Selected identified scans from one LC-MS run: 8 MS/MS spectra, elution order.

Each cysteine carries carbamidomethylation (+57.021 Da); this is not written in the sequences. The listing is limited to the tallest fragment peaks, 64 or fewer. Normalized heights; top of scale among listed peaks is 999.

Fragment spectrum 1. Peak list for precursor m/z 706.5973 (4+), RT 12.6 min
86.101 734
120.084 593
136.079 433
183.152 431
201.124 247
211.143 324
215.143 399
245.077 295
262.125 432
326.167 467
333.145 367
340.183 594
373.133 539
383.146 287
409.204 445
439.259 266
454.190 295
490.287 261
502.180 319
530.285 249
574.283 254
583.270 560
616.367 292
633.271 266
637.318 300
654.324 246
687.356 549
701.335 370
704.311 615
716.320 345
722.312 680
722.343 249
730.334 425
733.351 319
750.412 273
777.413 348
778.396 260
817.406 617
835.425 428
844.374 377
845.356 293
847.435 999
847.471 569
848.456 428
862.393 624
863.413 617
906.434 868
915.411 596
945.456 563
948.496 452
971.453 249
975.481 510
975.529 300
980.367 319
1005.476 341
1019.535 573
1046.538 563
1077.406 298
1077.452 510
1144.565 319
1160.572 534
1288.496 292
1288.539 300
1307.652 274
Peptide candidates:
- TASDIYALVPIDEQFNAIEQDEITK | 90%
Calculated monoisotopic mass: 2822.3862 Da; Precursor mass error: -9.2 ppm; Neutral mass: 2822.360 Da
Peak labels: b8-H2O at 817.406; b7-H2O at 704.311; y16^2+ at 945.456; y9 at 1046.538; y10 at 1160.572; y8 at 975.481; imm(Y) at 136.079; b8 at 835.425; y11 at 1307.652; y4 at 490.287; b7 at 722.343; y11^2+ at 654.324

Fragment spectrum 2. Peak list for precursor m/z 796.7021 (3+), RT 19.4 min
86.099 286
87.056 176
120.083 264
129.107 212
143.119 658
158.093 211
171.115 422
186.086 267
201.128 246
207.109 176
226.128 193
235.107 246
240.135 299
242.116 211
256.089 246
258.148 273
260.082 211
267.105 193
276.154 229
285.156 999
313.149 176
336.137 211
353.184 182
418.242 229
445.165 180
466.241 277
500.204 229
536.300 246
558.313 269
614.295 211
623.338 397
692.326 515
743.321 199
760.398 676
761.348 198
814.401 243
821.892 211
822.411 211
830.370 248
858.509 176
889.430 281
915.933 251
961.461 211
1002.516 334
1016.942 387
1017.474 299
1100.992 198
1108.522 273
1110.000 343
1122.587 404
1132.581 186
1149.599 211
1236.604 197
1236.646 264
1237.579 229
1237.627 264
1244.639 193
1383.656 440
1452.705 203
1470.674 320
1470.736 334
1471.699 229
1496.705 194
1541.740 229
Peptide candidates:
- AVNASDGMTASFSFLEHSFLEK | 99%
Calculated monoisotopic mass: 2387.1104 Da; Precursor mass error: -10.8 ppm; Neutral mass: 2387.084 Da
Peak labels: b3 at 285.156; y6 at 760.398; a2 at 143.119; b2 at 171.115; y5 at 623.338; y8 at 1002.516; y12 at 1470.736; imm(L/I) at 86.099; y7 at 889.430; y2-H2O at 258.148; imm(F) at 120.083; y10 at 1236.646; y16^2+ at 915.933; y4 at 536.300; y2 at 276.154; y13 at 1541.740; y9 at 1149.599; y12-H2O at 1452.705; y20-NH3^2+ at 1100.992; y9-NH3 at 1132.581; imm(N) at 87.056

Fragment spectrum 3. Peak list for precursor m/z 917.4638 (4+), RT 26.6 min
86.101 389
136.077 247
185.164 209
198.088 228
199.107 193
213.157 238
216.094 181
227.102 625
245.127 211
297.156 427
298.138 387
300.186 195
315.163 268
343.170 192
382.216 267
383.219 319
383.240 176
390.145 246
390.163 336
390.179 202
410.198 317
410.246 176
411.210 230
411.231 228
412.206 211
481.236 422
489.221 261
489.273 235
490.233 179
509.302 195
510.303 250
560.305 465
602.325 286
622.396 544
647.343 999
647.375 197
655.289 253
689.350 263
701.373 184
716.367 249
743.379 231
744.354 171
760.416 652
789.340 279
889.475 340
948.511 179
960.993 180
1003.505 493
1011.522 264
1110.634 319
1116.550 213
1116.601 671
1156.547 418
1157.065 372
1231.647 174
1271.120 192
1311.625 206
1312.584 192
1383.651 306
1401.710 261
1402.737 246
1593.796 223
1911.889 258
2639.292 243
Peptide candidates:
- QSVIVLPEYVINPFFHHNMGLDLNEISAQSVR | 90%
Calculated monoisotopic mass: 3665.8664 Da; Precursor mass error: -11.0 ppm; Neutral mass: 3665.826 Da
Peak labels: y6 at 647.343; y10 at 1116.601; y7 at 760.416; b6-H2O at 622.396; y9 at 1003.505; y5 at 560.305; b3-H2O at 297.156; y20^2+ at 1156.547; b3-NH3 at 298.138; y8 at 889.475; int(PEY) at 390.163; b10-H2O at 1110.634; b3 at 315.163; b9-H2O at 1011.522; y13 at 1401.710; imm(Y) at 136.077; y4 at 489.273; b2-H2O at 198.088; b4-NH3 at 411.231; int(SVI) at 300.186; b5-H2O at 509.302; y13^2+ at 701.373; b2 at 216.094; b4-H2O at 410.246; y11 at 1231.647

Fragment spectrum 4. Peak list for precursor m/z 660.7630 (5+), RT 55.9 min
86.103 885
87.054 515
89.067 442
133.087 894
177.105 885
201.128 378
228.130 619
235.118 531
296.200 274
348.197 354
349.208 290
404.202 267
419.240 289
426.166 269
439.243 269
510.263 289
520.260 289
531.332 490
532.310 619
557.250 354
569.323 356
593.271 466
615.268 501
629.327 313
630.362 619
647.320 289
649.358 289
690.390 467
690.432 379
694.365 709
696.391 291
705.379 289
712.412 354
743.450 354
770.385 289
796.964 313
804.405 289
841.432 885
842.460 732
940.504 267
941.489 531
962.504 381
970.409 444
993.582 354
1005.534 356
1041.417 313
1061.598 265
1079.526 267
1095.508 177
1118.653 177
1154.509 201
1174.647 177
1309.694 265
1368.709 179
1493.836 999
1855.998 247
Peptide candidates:
- IAPHIPIHLSTQANVLNLLDAQVFYDLGVK | 90%
Calculated monoisotopic mass: 3298.8078 Da; Precursor mass error: -8.8 ppm; Neutral mass: 3298.779 Da
Peak labels: b14 at 1493.836; y7 at 841.432; y6 at 694.365; b5 at 532.310; imm(N) at 87.054; b13^2+ at 690.390; b16^3+ at 569.323; b15^2+ at 796.964; b4 at 419.240; y8 at 940.504; b10-H2O at 1061.598

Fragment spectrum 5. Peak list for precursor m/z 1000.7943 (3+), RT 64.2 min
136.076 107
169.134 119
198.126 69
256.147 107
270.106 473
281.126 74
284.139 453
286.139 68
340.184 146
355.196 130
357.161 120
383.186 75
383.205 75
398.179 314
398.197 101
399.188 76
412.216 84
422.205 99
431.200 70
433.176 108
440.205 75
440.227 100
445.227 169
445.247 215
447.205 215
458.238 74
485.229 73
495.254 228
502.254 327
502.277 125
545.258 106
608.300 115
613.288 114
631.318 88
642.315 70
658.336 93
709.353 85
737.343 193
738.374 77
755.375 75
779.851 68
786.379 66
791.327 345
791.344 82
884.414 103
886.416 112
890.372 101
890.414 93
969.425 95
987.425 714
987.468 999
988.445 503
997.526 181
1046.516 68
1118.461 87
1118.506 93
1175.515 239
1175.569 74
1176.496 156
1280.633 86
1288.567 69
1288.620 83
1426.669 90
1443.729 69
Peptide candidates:
- LFPWNPIEPWYPGDLGMPVCEGPGGSK | 99%
Calculated monoisotopic mass: 2999.3986 Da; Precursor mass error: -12.5 ppm; Neutral mass: 2999.361 Da
Peak labels: y10 at 987.468; y8 at 791.327; y6 at 502.254; y12 at 1175.515; int(PWY) at 447.205; y5 at 445.247; b8 at 997.526; int(PVC) at 357.161; y7-H2O at 613.288; int(YPGD) at 433.176; imm(Y) at 136.076; int(FPWN) at 545.258; b5 at 658.336; y9 at 890.414; y11 at 1118.506; b11-NH3 at 1426.669; y7 at 631.318; b10 at 1280.633; y13 at 1288.620; b6-NH3 at 738.374; b6 at 755.375; y6-NH3 at 485.229; b11 at 1443.729

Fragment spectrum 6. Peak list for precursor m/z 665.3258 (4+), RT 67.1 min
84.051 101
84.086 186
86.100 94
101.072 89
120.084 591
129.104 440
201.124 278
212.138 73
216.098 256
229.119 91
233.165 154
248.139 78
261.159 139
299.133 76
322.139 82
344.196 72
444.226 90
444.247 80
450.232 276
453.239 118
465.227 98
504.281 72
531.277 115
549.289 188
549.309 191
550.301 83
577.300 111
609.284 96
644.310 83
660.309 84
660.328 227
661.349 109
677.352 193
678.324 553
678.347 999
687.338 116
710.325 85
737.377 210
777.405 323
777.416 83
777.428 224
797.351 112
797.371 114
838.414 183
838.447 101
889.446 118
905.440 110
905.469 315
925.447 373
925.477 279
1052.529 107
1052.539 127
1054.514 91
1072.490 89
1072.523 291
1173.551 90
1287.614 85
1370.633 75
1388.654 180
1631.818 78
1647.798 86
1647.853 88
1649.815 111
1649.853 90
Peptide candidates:
- DIKSSFVQFLTNTFSTGSYQLM(ox)K | 90%
Calculated monoisotopic mass: 2657.3047 Da; Precursor mass error: -11.5 ppm; Neutral mass: 2657.274 Da
Peak labels: b6 at 678.347; imm(F) at 120.084; y1-H2O at 129.104; y8-H2O at 925.447; b8 at 905.469; a2 at 201.124; int(KSSF) at 450.232; b6-H2O at 660.328; b9 at 1052.539; b8^2+ at 453.239; b5 at 531.277; b2 at 229.119; imm(Q) at 101.072; b7 at 777.416; int(SSF) at 322.139; b4 at 444.247

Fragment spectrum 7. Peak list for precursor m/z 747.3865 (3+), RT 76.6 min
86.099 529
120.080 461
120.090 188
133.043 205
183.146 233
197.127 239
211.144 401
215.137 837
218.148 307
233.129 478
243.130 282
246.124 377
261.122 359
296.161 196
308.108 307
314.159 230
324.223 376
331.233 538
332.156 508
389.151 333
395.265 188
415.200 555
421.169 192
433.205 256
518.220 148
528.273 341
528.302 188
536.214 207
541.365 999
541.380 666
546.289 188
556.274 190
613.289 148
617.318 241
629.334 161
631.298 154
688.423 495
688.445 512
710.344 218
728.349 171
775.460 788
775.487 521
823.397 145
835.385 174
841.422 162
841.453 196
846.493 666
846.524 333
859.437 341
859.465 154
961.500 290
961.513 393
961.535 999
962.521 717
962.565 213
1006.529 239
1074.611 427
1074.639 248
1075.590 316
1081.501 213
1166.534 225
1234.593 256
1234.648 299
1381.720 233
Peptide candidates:
- EIAPYATLFCIDASFPILAK | 99%
Calculated monoisotopic mass: 2239.1599 Da; Precursor mass error: -9.9 ppm; Neutral mass: 2239.138 Da
Peak labels: y5 at 541.365; y9 at 961.535; a2 at 215.137; y7 at 775.460; y8 at 846.493; y3 at 331.233; imm(L/I) at 86.099; y6 at 688.445; int(PY-CO) at 233.129; imm(F) at 120.080; y10 at 1074.611; int(PI) at 211.144; int(PY) at 261.122; y2 at 218.148; int(FC) at 308.108; y11 at 1234.648; b2 at 243.130; int(PYAT) at 433.205; b9 at 1006.529; y12 at 1381.720; b10 at 1166.534; int(FCID) at 536.214; imm(C(cam)) at 133.043; b3-H2O at 296.161; b8-H2O at 841.453; int(DASF) at 421.169; b5-H2O at 556.274; int(PILA) at 395.265; int(PYATL) at 546.289; b7-H2O at 728.349; b8 at 859.465

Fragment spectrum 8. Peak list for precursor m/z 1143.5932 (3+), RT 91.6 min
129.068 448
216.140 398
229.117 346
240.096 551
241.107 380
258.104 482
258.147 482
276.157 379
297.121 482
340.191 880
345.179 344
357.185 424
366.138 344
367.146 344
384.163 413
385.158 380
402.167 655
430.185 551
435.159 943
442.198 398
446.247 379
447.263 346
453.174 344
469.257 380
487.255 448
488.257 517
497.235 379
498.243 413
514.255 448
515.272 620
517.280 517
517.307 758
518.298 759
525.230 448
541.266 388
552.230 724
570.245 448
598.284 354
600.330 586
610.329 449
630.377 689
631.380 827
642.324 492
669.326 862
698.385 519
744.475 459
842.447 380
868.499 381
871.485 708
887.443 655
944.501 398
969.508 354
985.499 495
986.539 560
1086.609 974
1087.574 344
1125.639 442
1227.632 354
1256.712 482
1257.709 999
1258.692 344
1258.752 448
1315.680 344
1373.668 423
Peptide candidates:
- EQGSSVVLDSNISKEPLEFIIGTNQIIAGLEK | 90%
Calculated monoisotopic mass: 3427.8086 Da; Precursor mass error: -14.8 ppm; Neutral mass: 3427.758 Da
Peak labels: y23^2+ at 1257.709; y10 at 1086.609; b7-H2O at 669.326; y5 at 517.307; y16-NH3^2+ at 871.485; y6 at 630.377; b4 at 402.167; b2-H2O at 240.096; b2 at 258.104; y2-H2O at 258.147; b3-H2O at 297.121; y12 at 1256.712; int(PLEF) at 487.255; b6-H2O at 570.245; y11-H2O at 1125.639; y2 at 276.157; int(SKE) at 345.179

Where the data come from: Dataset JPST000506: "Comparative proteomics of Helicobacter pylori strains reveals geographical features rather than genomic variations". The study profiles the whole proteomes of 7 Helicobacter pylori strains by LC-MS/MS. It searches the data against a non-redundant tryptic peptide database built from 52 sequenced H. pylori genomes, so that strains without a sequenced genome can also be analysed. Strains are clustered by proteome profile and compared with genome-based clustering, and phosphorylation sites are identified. Bacterial cell lysates digested with trypsin, with phosphopeptide analysis; LC-MS/MS on Q Exactive and TripleTOF 5600 instruments. Recorded for this sample: organism: Helicobacter pylori. Cleaved with trypsin.